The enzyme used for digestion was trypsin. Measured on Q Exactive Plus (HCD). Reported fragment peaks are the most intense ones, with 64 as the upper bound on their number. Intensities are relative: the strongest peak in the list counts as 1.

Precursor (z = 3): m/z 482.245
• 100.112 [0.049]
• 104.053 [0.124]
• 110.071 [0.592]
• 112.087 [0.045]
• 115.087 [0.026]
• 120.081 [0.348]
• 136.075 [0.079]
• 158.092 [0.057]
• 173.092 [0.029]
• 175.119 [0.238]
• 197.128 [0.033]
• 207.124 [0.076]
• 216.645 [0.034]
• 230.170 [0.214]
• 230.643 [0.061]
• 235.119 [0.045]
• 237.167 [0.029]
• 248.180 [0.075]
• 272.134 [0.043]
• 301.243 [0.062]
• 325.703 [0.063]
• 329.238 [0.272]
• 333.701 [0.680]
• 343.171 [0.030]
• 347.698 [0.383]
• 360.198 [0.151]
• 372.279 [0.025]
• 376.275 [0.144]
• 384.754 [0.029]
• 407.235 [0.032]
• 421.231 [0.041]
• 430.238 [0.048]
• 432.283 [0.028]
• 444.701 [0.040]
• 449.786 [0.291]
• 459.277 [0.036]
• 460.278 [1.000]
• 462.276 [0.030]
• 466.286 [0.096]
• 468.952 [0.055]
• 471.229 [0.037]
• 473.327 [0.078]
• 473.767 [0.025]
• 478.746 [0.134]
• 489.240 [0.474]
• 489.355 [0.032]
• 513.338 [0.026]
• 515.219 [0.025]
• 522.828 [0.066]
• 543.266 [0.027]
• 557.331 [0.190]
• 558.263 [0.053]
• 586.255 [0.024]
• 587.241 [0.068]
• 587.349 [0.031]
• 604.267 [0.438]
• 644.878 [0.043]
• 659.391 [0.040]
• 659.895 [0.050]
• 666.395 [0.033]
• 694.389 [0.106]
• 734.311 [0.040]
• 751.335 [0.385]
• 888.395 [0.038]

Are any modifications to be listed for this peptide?
Modified: yes (a TMT 6/10/11-plex tag on the N-terminus).

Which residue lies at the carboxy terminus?
R (arginine).

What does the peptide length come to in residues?
The peptide has 10 residues.

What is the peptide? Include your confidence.
  [+229.1629]-VMPHFNEADR, almost certain, 99%

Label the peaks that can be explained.
  104.053 immonium M
  110.071 immonium H
  112.087 immonium R-NH3
  120.081 immonium F
  158.092 y1-NH3
  175.119 y1
  207.124 PH-CO internal
  230.170 intact tag
  235.119 PH internal
  272.134 y2-H2O
  301.243 a1
  329.238 b1
  343.171 y3-H2O
  347.698 b4++
  421.231 b5++
  432.283 a2
  444.701 y7++
  460.278 b2
  557.331 b3
  586.255 y5-H2O
  587.241 y5-NH3
  604.267 y5
  666.395 a4
  694.389 b4
  734.311 y6-NH3
  751.335 y6
  888.395 y7